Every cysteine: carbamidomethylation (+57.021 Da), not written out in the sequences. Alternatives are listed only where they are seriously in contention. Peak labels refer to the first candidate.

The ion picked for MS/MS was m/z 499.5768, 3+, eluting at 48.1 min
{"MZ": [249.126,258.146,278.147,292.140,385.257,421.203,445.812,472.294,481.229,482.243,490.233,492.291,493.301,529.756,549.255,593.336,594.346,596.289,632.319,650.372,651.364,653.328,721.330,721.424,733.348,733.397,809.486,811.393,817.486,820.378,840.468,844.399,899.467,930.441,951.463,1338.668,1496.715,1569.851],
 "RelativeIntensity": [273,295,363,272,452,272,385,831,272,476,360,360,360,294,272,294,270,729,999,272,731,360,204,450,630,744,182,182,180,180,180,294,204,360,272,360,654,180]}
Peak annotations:
* 385.26 = y_3
* 472.29 = y_4
* 632.32 = y_5
* 258.15 = b_3
* 421.20 = b_4
* 844.40 = y_7-17
* 930.44 = y_8-18
* 529.76 = y_9-18^2+
* 1496.72 = parent
Best match: SGIYQSQTCSPLR
Posterior probability: 90%
Modifications: only the fixed ones
Monoisotopic mass: 1495.7089 Da
Error: -0.2 ppm
Matched intensity: 31%
Backbone bonds with an ion: 5 of 12
Precursor neutral mass: 1495.709 Da

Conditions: This one is from Fasciola hepatica. Sample conditions: material: extracellular vesicles from excretory-secretory products; time: adult stage, 5 h culture; extract: gravity flow dialysis isolation. Digestion: trypsin.